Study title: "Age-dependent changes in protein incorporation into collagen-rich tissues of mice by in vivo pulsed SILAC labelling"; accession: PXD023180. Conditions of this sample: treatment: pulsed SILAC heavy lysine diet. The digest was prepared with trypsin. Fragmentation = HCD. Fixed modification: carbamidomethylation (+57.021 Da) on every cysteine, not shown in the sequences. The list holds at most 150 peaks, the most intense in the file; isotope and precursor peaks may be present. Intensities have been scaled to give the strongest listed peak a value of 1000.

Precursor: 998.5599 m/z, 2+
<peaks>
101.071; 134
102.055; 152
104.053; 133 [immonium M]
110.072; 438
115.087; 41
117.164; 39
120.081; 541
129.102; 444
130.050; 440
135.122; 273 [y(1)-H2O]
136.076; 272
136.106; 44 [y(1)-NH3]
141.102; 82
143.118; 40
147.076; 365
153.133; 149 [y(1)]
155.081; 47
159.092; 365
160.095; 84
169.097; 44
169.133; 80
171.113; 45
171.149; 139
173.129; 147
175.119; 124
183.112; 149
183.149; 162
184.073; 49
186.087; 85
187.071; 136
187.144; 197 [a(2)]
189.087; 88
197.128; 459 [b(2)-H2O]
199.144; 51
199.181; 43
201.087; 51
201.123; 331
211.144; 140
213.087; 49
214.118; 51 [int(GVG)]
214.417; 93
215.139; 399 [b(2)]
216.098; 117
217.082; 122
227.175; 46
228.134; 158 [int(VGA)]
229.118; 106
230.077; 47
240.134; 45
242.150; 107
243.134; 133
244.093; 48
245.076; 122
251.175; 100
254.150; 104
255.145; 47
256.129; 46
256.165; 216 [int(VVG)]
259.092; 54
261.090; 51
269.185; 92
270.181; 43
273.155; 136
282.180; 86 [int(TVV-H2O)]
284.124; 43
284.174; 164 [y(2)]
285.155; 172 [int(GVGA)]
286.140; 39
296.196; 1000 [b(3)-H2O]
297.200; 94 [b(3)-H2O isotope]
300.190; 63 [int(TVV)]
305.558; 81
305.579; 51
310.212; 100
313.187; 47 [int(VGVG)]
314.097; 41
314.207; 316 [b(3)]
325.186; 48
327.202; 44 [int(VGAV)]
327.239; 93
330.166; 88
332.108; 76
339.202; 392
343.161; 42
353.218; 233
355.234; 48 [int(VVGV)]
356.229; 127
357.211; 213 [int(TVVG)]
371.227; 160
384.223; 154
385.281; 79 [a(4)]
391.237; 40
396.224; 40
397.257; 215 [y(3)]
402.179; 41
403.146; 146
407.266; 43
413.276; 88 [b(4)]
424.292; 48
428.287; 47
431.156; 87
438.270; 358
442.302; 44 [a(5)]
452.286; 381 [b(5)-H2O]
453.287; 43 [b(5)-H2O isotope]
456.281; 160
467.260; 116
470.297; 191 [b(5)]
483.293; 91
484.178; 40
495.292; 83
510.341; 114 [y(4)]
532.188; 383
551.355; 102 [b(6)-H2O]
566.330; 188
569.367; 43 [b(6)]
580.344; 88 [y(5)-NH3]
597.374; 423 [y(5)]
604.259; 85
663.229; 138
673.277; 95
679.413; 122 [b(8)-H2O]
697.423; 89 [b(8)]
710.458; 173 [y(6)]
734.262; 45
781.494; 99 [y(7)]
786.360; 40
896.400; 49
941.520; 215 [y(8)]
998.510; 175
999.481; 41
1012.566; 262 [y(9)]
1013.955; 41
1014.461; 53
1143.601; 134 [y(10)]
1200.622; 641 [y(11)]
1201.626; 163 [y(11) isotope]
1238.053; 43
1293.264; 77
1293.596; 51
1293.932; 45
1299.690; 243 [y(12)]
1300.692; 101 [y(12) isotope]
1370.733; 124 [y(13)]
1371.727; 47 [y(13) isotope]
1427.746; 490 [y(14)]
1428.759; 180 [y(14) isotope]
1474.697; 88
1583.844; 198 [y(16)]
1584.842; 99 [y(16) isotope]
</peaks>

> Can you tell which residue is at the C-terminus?
Lysine [K].

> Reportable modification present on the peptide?
Yes. Reportable: a heavy SILAC label on K20.

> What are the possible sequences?
ITVVGVGAVGMACAISILMK(+6)
Probability: 99%